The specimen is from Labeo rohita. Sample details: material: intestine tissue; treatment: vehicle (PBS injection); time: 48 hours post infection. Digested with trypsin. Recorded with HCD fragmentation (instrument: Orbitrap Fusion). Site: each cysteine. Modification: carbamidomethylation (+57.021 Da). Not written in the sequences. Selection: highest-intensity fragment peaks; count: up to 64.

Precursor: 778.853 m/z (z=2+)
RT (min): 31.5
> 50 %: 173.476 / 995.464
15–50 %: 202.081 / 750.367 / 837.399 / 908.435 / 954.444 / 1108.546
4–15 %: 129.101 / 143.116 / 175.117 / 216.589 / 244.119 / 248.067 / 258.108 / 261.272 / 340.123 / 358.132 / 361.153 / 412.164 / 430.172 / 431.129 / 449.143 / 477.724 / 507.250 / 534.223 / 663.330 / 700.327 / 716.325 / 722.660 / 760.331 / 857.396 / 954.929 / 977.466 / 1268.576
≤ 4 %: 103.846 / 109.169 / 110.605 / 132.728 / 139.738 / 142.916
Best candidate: NSSCISASSGVSSASR
Estimated confidence: near certain, 99%
Runners-up: none
PTMs: only the fixed ones
Intensity explained: 58%
Bond coverage: 10 of 15
Assignments: {"995.46": "y11", "837.40": "y9", "908.44": "y10", "1108.55": "y12", "750.37": "y8", "202.08": "b2", "1268.58": "y13", "663.33": "y7", "507.25": "y5", "431.13": "b4-H2O", "449.14": "b4", "248.07": "int. SC", "977.47": "y11-H2O", "361.15": "int. SCI", "175.12": "y1"}